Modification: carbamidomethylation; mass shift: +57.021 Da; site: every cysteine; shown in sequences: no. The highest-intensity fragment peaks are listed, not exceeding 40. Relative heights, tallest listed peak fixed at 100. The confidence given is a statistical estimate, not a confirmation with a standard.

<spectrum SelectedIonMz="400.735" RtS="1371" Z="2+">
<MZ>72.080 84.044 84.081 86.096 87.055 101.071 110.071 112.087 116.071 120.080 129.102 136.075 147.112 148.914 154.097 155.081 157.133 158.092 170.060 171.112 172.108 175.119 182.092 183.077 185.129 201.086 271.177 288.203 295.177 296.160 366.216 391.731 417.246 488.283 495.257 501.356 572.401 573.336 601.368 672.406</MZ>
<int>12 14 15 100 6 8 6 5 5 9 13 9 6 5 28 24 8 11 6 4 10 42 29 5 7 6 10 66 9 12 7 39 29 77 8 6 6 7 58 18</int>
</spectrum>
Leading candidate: QALAEIR, 0.80; else QALAELR, 0.15
Precursor neutral mass: 799.455 Da
Peak identities, assuming the first: 86.096 is immonium L/I; 488.283 is y4+; 288.203 is y2+; 601.368 is y5+; 175.119 is y1+; 391.731 is precursor-H2O++; 182.092 is b2-H2O+; 417.246 is y3+; 672.406 is y6+; 84.044 is immonium E-H2O; 296.160 is b3-NH3+; 158.092 is y1-NH3+; 271.177 is y2-NH3+; 172.108 is a2+; 295.177 is b3-H2O+; 157.133 is internal AL-CO; 495.257 is b5-H2O+; 101.071 is a1+; 366.216 is b4-H2O+; 185.129 is internal AL; 201.086 is internal AE; 183.077 is b2-NH3+; 112.087 is immonium R-NH3

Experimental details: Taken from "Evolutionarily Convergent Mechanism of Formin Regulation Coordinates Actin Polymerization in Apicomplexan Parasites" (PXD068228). The analysed material came from Toxoplasma gondii ME49. Experimental condition: strain: ME49; extract: in-gel tryptic digest. Cleaved with trypsin. Run on Orbitrap Eclipse.